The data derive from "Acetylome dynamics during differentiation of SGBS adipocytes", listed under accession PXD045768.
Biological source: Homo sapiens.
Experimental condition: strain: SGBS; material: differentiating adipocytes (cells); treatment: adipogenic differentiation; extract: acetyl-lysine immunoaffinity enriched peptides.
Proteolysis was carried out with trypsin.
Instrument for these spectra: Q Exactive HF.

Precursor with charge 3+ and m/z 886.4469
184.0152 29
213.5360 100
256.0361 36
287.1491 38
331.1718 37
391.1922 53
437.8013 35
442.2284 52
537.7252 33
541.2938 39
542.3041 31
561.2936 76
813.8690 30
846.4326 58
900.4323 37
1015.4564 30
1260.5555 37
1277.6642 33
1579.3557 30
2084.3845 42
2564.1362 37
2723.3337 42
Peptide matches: {"VDK[Acetyl]GVVPLAGTDGETTTQGLDGLSER": "55%"}
Observed mass: 2656.319 Da
Fragment ions: y3 (391.19) | y5 (561.29) | y8 (846.43) | b4 (442.23) | b5 (541.29)